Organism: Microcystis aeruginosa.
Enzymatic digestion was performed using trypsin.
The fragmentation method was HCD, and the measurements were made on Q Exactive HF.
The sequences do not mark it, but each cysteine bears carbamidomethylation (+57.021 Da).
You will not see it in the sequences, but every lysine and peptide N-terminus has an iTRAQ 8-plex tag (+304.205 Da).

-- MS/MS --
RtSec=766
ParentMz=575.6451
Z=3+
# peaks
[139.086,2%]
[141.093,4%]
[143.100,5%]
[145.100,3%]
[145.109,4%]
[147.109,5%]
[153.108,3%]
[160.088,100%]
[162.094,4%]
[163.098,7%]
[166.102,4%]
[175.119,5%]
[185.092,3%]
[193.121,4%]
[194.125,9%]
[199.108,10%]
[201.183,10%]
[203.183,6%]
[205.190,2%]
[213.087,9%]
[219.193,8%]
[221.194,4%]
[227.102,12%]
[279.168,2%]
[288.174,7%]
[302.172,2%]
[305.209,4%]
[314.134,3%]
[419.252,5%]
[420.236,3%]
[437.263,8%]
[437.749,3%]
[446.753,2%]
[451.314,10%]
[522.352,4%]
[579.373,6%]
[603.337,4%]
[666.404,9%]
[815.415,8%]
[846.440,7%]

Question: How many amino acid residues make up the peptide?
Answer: Peptide length = 11 residues.

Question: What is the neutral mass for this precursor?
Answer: That works out to 1723.913 Da: (m/z − 1.00728) × 3.

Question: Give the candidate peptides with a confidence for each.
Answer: NTTPDPESGAK
ID confidence: 0.99
Alternative assignments: nothing close

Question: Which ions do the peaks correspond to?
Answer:
451.314 y_1
666.404 y_4
815.415 b_5-H2O
579.373 y_3
419.252 b_1
305.209 cleaved tag
603.337 b_3-H2O
522.352 y_2
437.749 y_6-H2O++
446.753 y_6++

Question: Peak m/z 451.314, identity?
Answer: The ion at m/z 451.314 is y_1, corresponding to the last residue (K), charge 1+.